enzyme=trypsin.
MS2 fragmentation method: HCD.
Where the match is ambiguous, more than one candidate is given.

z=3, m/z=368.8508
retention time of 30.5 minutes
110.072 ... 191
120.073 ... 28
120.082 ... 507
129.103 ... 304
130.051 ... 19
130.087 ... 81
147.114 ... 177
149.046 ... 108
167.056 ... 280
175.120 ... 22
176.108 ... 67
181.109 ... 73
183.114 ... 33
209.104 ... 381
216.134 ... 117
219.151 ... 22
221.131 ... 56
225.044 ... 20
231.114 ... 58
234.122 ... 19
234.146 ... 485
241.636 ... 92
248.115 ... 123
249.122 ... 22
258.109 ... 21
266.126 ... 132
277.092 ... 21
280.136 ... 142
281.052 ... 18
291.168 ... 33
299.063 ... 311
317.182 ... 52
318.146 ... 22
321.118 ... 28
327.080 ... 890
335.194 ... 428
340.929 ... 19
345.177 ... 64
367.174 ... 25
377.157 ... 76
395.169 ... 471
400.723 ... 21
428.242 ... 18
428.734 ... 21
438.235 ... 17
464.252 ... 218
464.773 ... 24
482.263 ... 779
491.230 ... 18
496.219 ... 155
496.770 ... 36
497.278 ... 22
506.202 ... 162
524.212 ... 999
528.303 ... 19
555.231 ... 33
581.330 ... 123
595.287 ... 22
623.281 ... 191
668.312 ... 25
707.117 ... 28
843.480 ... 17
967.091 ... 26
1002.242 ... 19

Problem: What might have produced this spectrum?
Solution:
1. HAGEEVFTSK (0.99)

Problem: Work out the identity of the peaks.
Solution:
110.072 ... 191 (imm(H))
120.073 ... 28 (?)
120.082 ... 507 (imm(F))
129.103 ... 304 (y1-18)
130.051 ... 19 (?)
130.087 ... 81 (y1-17)
147.114 ... 177 (y1)
149.046 ... 108 (?)
167.056 ... 280 (?)
175.120 ... 22 (?)
176.108 ... 67 (?)
181.109 ... 73 (a2)
183.114 ... 33 (?)
209.104 ... 381 (b2)
216.134 ... 117 (y2-18)
219.151 ... 22 (?)
221.131 ... 56 (FT-28 internal)
225.044 ... 20 (?)
231.114 ... 58 (FT-18 internal)
234.122 ... 19 (?)
234.146 ... 485 (y2)
241.636 ... 92 (y4(2+))
248.115 ... 123 (b3-18)
249.122 ... 22 (FT internal)
258.109 ... 21 (AGE internal)
266.126 ... 132 (b3)
277.092 ... 21 (?)
280.136 ... 142 (?)
281.052 ... 18 (?)
291.168 ... 33 (y5(2+))
299.063 ... 311 (?)
317.182 ... 52 (y3-18)
318.146 ... 22 (?)
321.118 ... 28 (?)
327.080 ... 890 (?)
335.194 ... 428 (y3)
340.929 ... 19 (?)
345.177 ... 64 (?)
367.174 ... 25 (a4)
377.157 ... 76 (b4-18)
395.169 ... 471 (b4)
400.723 ... 21 (?)
428.242 ... 18 (?)
428.734 ... 21 (?)
438.235 ... 17 (?)
464.252 ... 218 (y4-18)
464.773 ... 24 (?)
482.263 ... 779 (y4)
491.230 ... 18 (?)
496.219 ... 155 (a5)
496.770 ... 36 (?)
497.278 ... 22 (?)
506.202 ... 162 (b5-18)
524.212 ... 999 (b5)
528.303 ... 19 (?)
555.231 ... 33 (?)
581.330 ... 123 (y5)
595.287 ... 22 (a6)
623.281 ... 191 (b6)
668.312 ... 25 (?)
707.117 ... 28 (?)
843.480 ... 17 (?)
967.091 ... 26 (?)
1002.242 ... 19 (?)